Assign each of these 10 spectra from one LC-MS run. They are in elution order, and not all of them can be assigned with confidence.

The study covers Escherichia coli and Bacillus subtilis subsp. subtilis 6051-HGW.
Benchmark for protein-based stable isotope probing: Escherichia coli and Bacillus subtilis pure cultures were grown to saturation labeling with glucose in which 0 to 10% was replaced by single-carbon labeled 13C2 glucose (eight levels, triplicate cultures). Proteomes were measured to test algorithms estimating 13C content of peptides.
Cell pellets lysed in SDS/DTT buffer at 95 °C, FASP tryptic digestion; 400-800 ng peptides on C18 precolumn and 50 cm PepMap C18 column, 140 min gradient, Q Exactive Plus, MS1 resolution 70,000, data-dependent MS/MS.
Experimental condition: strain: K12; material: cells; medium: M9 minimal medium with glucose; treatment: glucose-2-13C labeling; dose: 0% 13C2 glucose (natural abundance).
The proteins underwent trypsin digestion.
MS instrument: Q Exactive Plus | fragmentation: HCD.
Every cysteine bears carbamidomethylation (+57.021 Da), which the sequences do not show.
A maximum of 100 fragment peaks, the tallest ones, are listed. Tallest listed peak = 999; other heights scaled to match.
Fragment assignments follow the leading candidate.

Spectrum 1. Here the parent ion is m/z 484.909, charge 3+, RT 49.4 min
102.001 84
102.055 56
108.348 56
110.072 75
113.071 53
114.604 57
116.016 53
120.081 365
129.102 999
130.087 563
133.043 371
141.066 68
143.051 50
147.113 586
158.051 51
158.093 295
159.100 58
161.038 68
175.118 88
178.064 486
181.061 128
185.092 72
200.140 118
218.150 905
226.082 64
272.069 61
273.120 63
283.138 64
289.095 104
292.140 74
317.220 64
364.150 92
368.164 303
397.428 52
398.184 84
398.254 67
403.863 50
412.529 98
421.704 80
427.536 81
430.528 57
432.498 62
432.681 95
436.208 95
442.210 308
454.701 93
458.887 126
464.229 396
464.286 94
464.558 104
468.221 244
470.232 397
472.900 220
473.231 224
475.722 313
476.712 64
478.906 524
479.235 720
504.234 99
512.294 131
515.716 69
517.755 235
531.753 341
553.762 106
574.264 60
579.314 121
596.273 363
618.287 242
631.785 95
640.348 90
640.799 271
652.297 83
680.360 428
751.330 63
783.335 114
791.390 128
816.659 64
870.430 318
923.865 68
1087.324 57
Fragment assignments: [(147.11, "y1 +K"), (218.15, "y2 +A"), (398.25, "b3 +RIQ"), (512.29, "b4 +N"), (640.35, "b6 +AG"), (454.70, "b8(2+) +TE[Cation:Ca]"), (504.23, "b9(2+) +V"), (553.76, "b10(2+) +V"), (618.29, "b11(2+) +E"), (129.10, "y1-H2O"), (130.09, "y1-NH3"), (200.14, "y2-H2O"), (398.18, "y7-H2O(2+)"), (478.91, "parent-H2O(3+)"), (479.24, "parent-NH3(3+)"), (102.06, "immonium E")]
Hits:
  RIQNAGTEVVEAK, carrying a calcium ion in place of two protons (+37.947 Da) at an undetermined site	90%

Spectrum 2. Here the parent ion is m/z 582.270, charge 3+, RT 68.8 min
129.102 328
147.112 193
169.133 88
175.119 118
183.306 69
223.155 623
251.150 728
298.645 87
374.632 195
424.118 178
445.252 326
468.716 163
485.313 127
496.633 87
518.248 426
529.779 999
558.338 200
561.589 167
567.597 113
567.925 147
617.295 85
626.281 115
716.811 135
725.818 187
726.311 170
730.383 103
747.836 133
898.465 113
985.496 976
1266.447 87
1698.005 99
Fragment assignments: [(175.12, "y1 +R"), (445.25, "y5"), (558.34, "y6 +I"), (730.38, "y8 +GD"), (898.47, "y10 +PA"), (626.28, "y13(2+) +TD[Cation:Ca]V"), (747.84, "y16(2+) +GAD"), (251.15, "b2 +HL"), (374.63, "b7(2+)"), (223.16, "a2")]
Hits:
  HLGADTDVPAGDIGVGGR and a calcium ion in place of two protons (+37.947 Da), position not fixed by the fragments	40%

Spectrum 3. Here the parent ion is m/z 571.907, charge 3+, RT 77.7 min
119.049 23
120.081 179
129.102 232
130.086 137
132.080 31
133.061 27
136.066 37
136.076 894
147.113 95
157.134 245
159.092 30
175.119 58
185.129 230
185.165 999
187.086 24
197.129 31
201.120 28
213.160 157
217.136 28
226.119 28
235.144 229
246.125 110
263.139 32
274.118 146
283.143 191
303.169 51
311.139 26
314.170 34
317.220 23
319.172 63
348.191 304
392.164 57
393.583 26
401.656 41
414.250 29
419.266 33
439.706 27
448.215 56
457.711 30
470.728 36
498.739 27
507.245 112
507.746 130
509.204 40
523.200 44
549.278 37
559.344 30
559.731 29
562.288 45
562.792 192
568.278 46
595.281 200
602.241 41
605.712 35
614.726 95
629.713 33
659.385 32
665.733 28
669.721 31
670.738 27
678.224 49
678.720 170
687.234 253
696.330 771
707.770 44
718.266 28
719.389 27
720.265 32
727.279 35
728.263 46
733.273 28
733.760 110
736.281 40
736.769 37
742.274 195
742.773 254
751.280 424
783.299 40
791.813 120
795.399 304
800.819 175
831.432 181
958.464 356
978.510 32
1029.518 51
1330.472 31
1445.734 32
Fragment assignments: [(147.11, "y1 +K"), (348.19, "y3 +SN"), (568.28, "y5 +GY"), (614.73, "y10(2+)"), (707.77, "y11(2+) +W"), (751.28, "y12(2+) +S"), (800.82, "y13(2+) +V"), (213.16, "b2 +LV"), (129.10, "y1-H2O"), (130.09, "y1-NH3"), (605.71, "y10-H2O(2+)"), (742.27, "y12-H2O(2+)"), (742.77, "y12-NH3(2+)"), (791.81, "y13-H2O(2+)"), (185.17, "a2"), (136.08, "immonium Y"), (159.09, "immonium W")]
Hits:
  LVSWYDNETGYSNK with a calcium ion in place of two protons (+37.947 Da) (unlocalised)	90%

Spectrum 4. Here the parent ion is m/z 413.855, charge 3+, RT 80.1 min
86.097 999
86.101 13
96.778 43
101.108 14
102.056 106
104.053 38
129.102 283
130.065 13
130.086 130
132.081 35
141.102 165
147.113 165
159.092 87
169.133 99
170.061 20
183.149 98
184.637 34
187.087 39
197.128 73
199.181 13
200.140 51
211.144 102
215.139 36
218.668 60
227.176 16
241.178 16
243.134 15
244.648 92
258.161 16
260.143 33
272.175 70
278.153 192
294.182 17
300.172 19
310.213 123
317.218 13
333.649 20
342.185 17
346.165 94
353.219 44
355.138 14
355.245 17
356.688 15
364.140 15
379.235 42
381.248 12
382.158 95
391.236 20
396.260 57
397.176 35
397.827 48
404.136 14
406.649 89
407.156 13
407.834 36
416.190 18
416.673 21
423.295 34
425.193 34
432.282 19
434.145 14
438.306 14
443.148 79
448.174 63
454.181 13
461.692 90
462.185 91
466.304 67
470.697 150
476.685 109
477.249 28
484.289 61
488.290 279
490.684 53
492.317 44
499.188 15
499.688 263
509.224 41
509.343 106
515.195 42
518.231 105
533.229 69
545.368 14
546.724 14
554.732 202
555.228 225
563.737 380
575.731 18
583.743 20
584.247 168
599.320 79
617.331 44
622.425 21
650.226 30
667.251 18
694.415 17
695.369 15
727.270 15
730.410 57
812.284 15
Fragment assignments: [(147.11, "y1 +K"), (317.22, "y3 +GL"), (477.25, "y4 +C"), (727.27, "y6 +PD[Cation:Ca]"), (364.14, "y6(2+)"), (470.70, "y8(2+) +VN"), (563.74, "y9(2+) +W"), (300.17, "b2 +LW"), (129.10, "y1-H2O"), (130.09, "y1-NH3"), (355.14, "y6-H2O(2+)"), (461.69, "y8-H2O(2+)"), (462.19, "y8-NH3(2+)"), (554.73, "y9-H2O(2+)"), (555.23, "y9-NH3(2+)"), (272.18, "a2"), (86.10, "immonium L/I"), (101.11, "immonium K"), (159.09, "immonium W")]
Hits:
  LWVNPDCGLK + a calcium ion in place of two protons (+37.947 Da) (site open)	90%

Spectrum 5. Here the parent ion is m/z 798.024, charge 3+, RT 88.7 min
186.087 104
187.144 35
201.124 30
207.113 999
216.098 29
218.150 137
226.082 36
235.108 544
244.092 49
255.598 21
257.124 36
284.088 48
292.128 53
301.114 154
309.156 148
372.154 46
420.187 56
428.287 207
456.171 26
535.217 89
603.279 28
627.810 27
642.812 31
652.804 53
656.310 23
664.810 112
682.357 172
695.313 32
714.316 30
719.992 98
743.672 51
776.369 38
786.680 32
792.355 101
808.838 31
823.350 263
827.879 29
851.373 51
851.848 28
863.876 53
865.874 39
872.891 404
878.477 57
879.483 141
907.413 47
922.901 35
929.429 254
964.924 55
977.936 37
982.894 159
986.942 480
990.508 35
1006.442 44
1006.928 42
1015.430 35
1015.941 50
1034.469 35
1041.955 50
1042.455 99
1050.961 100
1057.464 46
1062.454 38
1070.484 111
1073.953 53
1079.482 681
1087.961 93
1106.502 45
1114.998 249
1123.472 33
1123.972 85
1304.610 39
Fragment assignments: nothing assigned
Hits: unknown

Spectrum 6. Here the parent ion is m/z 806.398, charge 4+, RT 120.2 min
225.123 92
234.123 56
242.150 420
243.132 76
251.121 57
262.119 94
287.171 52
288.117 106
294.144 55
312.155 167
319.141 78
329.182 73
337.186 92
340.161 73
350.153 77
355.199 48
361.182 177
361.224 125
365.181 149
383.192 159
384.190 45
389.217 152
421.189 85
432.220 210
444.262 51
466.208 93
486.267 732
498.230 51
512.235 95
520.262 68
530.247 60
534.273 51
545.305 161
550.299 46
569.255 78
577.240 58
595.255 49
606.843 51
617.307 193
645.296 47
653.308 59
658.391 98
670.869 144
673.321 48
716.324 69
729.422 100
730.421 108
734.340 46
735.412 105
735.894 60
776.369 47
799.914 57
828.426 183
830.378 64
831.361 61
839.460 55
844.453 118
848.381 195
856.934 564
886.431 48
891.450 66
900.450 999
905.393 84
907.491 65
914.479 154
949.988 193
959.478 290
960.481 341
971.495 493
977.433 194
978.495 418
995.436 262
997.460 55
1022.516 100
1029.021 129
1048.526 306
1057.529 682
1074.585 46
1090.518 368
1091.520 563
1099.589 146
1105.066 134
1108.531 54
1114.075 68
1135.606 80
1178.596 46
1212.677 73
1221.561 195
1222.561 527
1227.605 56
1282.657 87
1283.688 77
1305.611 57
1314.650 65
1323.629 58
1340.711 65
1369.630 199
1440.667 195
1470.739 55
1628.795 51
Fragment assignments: [(389.22, "y4"), (486.27, "y5 +P"), (617.31, "y6 +M"), (914.48, "y9 +PSI"), (971.50, "y10 +G"), (1099.59, "y11 +K"), (550.30, "y11(2+)"), (1212.68, "y12 +L"), (606.84, "y12(2+)"), (670.87, "y14(2+) +GA"), (799.91, "y16(2+) +EE"), (828.43, "y17(2+) +G"), (856.93, "y18(2+) +G"), (900.45, "y19(2+) +S"), (949.99, "y20(2+) +V"), (978.50, "y21(2+) +G"), (1029.02, "y22(2+) +T"), (1057.53, "y23(2+) +G"), (1114.08, "y24(2+) +I"), (243.13, "b2 +EL"), (530.25, "b5 +SAE"), (734.34, "b7 +GF"), (848.38, "b8 +N"), (995.44, "b9 +F"), (1108.53, "b10 +I"), (1323.63, "b13 +GTG"), (891.45, "y19-H2O(2+)"), (1048.53, "y23-H2O(2+)"), (1105.07, "y24-H2O(2+)"), (1178.60, "y25-H2O(2+)"), (225.12, "b2-H2O"), (312.16, "b3-H2O"), (383.19, "b4-H2O"), (512.24, "b5-H2O"), (569.26, "b6-H2O"), (716.32, "b7-H2O"), (831.36, "b8-NH3"), (977.43, "b9-H2O"), (1090.52, "b10-H2O"), (1305.61, "b13-H2O"), (234.12, "internal-FN-CO"), (242.15, "internal-GAL"), (262.12, "internal-FN"), (288.12, "internal-SAE"), (319.14, "internal-GFN"), (329.18, "internal-IGTG"), (340.16, "internal-PGGQ"), (355.20, "internal-GPSI"), (466.21, "internal-GFNF"), (1091.52, "b10-H2O M+1")]
Hits:
  ELSAEGFNFIGTGVSGGEEGALKGPSIMPGGQK as its M+1 isotope	99%
PTMs: none
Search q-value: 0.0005

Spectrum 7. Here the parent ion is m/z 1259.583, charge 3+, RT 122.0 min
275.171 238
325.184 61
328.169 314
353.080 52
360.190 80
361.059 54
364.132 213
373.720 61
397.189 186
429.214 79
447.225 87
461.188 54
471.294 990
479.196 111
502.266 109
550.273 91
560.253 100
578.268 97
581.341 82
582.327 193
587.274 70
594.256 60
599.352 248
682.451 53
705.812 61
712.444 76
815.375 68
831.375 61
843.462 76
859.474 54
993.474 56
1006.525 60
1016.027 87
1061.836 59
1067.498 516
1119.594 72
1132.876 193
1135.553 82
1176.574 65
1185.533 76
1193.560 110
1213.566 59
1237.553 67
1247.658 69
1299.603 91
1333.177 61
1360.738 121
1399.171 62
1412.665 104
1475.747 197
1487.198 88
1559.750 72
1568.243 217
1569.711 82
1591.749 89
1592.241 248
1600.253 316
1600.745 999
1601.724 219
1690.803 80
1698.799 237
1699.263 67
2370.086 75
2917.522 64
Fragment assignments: [(275.17, "y3 +GAK"), (471.29, "y5 +PV"), (599.35, "y6 +Q"), (712.44, "y7 +I"), (843.46, "y8 +M"), (1119.59, "y10 +EF"), (1247.66, "y11 +Q"), (1360.74, "y12 +I"), (1475.75, "y13 +D"), (1412.67, "y26(2+)"), (1600.25, "y29(2+) +PM[Oxidation]M"), (479.20, "b4"), (578.27, "b5 +V"), (582.33, "y6-NH3"), (1568.24, "y29-CH4SO(2+)"), (1591.75, "y29-NH3(2+)"), (364.13, "b3-H2O"), (461.19, "b4-H2O"), (560.25, "b5-H2O"), (550.27, "a5"), (328.17, "internal-MPV"), (1592.24, "y29-NH3(2+) M+1"), (1600.75, "y29(2+) M+1")]
Hits:
  YSMPVPM[Oxidation]MNIIN[Deamidated]GGEHADNNVDIQEFMIQPVGAK	35%
  YSMPVPMM[Oxidation]NIINGGEHADN[Deamidated]NVDIQEFMIQPVGAK	20%
  YSMPVPM[Oxidation]MNIINGGEHADN[Deamidated]NVDIQEFMIQPVGAK	15%
  YSMPVPM[Oxidation]MNIINGGEHADNN[Deamidated]VDIQEFMIQPVGAK	10%
The site of the modification is ambiguous.

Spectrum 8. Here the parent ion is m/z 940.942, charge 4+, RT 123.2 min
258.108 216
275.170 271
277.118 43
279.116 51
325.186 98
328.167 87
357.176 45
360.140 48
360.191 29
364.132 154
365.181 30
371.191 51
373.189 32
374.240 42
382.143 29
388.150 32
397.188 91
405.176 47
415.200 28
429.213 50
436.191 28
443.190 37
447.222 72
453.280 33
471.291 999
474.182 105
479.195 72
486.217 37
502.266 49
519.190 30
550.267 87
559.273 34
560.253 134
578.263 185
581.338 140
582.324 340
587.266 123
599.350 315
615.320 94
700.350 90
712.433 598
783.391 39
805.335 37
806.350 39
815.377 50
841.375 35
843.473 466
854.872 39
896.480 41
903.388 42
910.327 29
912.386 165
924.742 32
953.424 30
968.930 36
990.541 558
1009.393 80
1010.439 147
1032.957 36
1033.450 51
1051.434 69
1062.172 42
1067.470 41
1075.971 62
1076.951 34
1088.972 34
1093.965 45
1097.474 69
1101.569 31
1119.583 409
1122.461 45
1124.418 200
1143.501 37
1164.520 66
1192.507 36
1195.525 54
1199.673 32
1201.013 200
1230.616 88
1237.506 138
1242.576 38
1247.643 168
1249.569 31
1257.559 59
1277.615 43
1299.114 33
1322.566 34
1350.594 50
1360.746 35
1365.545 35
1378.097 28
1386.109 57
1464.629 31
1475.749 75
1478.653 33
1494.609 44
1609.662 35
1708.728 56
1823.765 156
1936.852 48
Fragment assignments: [(275.17, "y3 +GAK"), (374.24, "y4 +V"), (471.29, "y5 +P"), (599.35, "y6 +Q"), (712.43, "y7 +I"), (843.47, "y8 +M"), (990.54, "y9 +F"), (1119.58, "y10 +E"), (1247.64, "y11 +Q"), (1475.75, "y13 +DI"), (1242.58, "y23(2+)"), (1299.11, "y24(2+) +I"), (382.14, "b3 +YSM"), (479.20, "b4 +P"), (578.26, "b5 +V"), (806.35, "b7 +PM"), (1051.43, "b9 +MN"), (1164.52, "b10 +I"), (1277.62, "b11 +I"), (1093.97, "b20(2+)"), (1143.50, "b21(2+) +V"), (1201.01, "b22(2+) +D"), (1257.56, "b23(2+) +I"), (1386.11, "b25(2+) +QE"), (582.32, "y6-NH3"), (1101.57, "y10-H2O"), (1230.62, "y11-NH3"), (615.32, "y11-H2O(2+)"), (364.13, "b3-H2O"), (560.25, "b5-H2O"), (1192.51, "b22-NH3(2+)"), (550.27, "a5"), (258.11, "internal-QE"), (277.12, "internal-EF"), (279.12, "internal-FM"), (325.19, "internal-QPV"), (328.17, "internal-MPV"), (357.18, "internal-DIQ"), (360.14, "internal-PMM"), (371.19, "internal-IQE"), (373.19, "internal-MIQ"), (405.18, "internal-QEF"), (415.20, "internal-SMPV"), (443.19, "internal-DNNV"), (474.18, "internal-PMMN"), (486.22, "internal-DIQE"), (587.27, "internal-PMMNI"), (700.35, "internal-PMMNII")]
Hits:
  YSMPVPMMNIIN[Deamidated]GGEHADNNVDIQEFMIQPVGAK	70%
  YSMPVPMMNIINGGEHADN[Deamidated]NVDIQEFMIQPVGAK	10%
  YSMPVPMMNIINGGEHADNN[Deamidated]VDIQEFMIQPVGAK	10%
The site of the modification is ambiguous.

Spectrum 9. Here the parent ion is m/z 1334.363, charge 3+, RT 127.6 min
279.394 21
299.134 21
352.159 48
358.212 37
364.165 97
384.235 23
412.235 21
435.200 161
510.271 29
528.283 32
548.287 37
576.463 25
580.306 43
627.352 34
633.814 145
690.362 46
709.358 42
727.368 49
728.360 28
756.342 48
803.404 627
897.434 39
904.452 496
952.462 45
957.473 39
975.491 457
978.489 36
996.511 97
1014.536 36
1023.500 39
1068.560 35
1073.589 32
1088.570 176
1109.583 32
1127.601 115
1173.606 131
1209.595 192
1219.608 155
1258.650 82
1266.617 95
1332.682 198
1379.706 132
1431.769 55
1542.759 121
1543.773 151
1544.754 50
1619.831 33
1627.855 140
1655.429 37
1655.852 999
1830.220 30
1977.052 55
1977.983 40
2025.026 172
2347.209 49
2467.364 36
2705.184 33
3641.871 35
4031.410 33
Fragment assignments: [(364.17, "y3 +GCK"), (435.20, "y4 +A"), (548.29, "y5 +I"), (803.40, "y8 +PAS"), (904.45, "y9 +T"), (975.49, "y10 +A"), (1088.57, "y11 +L"), (1219.61, "y12 +M"), (1332.68, "y13 +L"), (1431.77, "y14 +V"), (1619.83, "y16 +ST"), (1977.05, "y19 +PLF"), (1173.61, "y24(2+)"), (756.34, "b6"), (952.46, "b8 +PV"), (1023.50, "b9 +A"), (1209.60, "b11 +SV"), (1266.62, "b12 +G"), (633.81, "b12(2+)"), (1379.71, "b13 +L"), (690.36, "b13(2+)"), (1542.76, "b14 +Y"), (1655.85, "b15 +I"), (2025.03, "b20"), (957.47, "y10-H2O"), (1109.58, "b22-NH3(2+)"), (1627.86, "a15"), (299.13, "internal-PGGS"), (358.21, "internal-PLF"), (1543.77, "b14 M+1")]
Hits:
  CQ[Ammonia-loss]QVTRPVASVGLYIPGGSAPLFSTVLMLATPASIAGCK	35%
  CQQ[Ammonia-loss]VTRPVASVGLYIPGGSAPLFSTVLMLATPASIAGCK	35%
The site of the modification is ambiguous.

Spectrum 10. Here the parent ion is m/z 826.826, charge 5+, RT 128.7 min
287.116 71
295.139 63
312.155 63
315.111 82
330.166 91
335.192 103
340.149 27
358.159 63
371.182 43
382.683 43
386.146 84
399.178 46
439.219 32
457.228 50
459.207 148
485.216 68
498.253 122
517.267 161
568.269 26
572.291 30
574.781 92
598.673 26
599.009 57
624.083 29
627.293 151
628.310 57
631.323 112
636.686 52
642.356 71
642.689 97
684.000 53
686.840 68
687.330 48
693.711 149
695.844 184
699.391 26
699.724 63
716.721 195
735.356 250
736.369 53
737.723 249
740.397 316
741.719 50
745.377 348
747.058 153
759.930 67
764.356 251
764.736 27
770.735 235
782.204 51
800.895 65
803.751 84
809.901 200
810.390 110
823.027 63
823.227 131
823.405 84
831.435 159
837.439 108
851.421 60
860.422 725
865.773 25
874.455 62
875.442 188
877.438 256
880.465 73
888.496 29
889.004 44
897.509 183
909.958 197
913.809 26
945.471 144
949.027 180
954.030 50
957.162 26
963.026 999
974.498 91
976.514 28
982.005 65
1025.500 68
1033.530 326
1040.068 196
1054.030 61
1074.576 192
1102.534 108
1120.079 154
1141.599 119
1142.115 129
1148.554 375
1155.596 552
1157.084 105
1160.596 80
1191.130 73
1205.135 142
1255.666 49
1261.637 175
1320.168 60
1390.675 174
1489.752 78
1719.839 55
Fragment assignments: [(335.19, "y3 +STK"), (498.25, "y4 +Y"), (627.29, "y5 +E"), (764.36, "y6 +H"), (382.68, "y6(2+)"), (877.44, "y7 +L"), (439.22, "y7(2+)"), (976.51, "y8 +V"), (1033.53, "y9 +G"), (517.27, "y9(2+)"), (1148.55, "y10 +D"), (574.78, "y10(2+)"), (1261.64, "y11 +I"), (631.32, "y11(2+)"), (1390.68, "y12 +E"), (695.84, "y12(2+)"), (1489.75, "y13 +V"), (745.38, "y13(2+)"), (809.90, "y14(2+) +E"), (1719.84, "y15 +T"), (860.42, "y15(2+)"), (909.96, "y16(2+) +V"), (945.47, "y17(2+) +A"), (1025.50, "y18(2+) +C"), (684.00, "y18(3+)"), (1102.53, "y20(2+) +PG"), (735.36, "y20(3+)"), (399.18, "b4"), (897.51, "b17(2+)"), (598.67, "b17(3+)"), (963.03, "b18(2+) +M"), (642.36, "b18(3+)"), (1040.07, "b20(2+) +PG"), (693.71, "b20(3+)"), (1120.08, "b21(2+) +C"), (747.06, "b21(3+)"), (1155.60, "b22(2+) +A"), (770.74, "b22(3+)"), (1205.14, "b23(2+) +V"), (803.75, "b23(3+)"), (1255.67, "b24(2+) +T"), (837.44, "b24(3+)"), (1320.17, "b25(2+) +E"), (686.84, "y12-H2O(2+)"), (687.33, "y12-NH3(2+)"), (736.37, "y13-H2O(2+)"), (800.90, "y14-H2O(2+)"), (851.42, "y15-H2O(2+)"), (888.50, "b17-H2O(2+)"), (889.00, "b17-NH3(2+)"), (954.03, "b18-H2O(2+)"), (371.18, "a4"), (823.03, "parent-NH3(5+)"), (312.16, "internal-VTE-H2O"), (315.11, "internal-PGC"), (330.17, "internal-VTE"), (340.15, "internal-EVE-H2O"), (358.16, "internal-EVE"), (386.15, "internal-PGCA"), (457.23, "internal-VEID"), (459.21, "internal-TEVE"), (485.22, "internal-PGCAV"), (599.01, "b17(3+) M+1"), (642.69, "b18(3+) M+1"), (823.23, "parent-NH3(5+) M+1")]
Hits:
  GFGHTLGNALRRILLSSMPGCAVTEVEIDGVLHEYSTK as its M+2 isotope	99%
PTMs: only the fixed ones
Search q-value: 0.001